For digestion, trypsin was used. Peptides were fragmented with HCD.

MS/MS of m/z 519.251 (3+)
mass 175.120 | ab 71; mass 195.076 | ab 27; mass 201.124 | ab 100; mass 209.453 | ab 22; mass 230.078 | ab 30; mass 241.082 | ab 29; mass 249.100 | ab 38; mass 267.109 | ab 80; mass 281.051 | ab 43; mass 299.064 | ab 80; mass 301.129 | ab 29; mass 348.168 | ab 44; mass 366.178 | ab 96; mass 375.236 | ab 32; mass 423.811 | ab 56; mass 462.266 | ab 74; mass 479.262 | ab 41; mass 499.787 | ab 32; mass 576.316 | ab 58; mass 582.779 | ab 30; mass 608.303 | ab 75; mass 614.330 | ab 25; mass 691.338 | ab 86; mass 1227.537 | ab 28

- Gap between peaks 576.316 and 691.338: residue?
  The spacing comes out at 115.022. That corresponds to aspartate (D), residue mass 115.027.

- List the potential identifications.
  #1 EHVLEEQDNSSIR (confidence 99%)

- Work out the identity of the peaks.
  201.124 int. SI | 366.178 b3 | 691.338 y6 | 267.109 b2 | 608.303 b5 | 462.266 y4 | 175.120 y1 | 576.316 y5 | 348.168 b3-H2O | 479.262 b4 | 249.100 b2-H2O | 375.236 y3 | 230.078 int. DN